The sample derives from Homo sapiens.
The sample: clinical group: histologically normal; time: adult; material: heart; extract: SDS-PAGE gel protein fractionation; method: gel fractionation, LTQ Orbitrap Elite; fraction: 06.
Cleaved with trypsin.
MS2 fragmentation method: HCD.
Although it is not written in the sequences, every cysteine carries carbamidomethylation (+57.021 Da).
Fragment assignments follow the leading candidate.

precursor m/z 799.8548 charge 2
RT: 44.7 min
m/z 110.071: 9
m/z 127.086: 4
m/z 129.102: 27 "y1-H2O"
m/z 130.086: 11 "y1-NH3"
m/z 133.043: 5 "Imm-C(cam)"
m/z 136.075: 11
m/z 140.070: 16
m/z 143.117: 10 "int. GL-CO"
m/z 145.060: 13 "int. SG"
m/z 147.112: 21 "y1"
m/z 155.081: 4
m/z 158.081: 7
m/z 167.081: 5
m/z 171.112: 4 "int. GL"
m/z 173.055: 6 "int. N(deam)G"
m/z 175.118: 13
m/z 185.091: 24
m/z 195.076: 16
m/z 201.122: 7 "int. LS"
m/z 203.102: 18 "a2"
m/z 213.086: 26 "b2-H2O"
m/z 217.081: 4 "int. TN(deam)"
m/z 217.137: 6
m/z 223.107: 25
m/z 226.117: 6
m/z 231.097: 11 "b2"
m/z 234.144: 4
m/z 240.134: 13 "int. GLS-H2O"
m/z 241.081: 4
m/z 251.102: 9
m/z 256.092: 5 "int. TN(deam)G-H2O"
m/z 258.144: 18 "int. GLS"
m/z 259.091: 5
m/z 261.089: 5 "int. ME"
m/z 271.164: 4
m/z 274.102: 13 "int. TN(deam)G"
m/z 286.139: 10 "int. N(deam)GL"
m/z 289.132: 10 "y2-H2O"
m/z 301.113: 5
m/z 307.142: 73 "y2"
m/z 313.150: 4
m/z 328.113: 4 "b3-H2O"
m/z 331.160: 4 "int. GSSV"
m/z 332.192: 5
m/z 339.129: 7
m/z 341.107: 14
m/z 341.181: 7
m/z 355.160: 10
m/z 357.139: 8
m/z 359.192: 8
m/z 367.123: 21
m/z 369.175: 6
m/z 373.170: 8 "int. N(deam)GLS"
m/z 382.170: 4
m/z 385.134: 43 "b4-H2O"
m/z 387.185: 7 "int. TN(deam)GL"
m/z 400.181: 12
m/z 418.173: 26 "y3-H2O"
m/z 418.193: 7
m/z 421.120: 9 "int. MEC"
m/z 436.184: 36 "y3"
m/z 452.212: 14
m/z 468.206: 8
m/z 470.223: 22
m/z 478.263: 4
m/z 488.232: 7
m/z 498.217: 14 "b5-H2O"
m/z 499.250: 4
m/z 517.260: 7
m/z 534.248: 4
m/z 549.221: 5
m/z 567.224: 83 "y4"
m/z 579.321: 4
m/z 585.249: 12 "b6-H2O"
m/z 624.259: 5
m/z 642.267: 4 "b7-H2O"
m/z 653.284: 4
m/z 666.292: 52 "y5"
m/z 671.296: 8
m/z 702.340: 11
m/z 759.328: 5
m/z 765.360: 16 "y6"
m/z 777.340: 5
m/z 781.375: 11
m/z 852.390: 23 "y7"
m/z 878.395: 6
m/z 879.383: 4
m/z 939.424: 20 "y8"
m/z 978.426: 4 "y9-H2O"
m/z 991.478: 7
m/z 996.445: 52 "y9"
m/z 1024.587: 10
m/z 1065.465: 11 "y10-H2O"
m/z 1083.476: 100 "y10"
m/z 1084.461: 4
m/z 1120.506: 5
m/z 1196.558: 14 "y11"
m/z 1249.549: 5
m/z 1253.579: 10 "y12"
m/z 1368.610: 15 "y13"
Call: ETN(deam)GLSGSSVVMECK [99%]
PTMs: deamidation on N3
Elemental formula: C63H107N17O27S2
Intensity explained: 66%
Bond coverage: 13 of 14
Organism: Homo sapiens
Order not shown by the fragments: E1-T2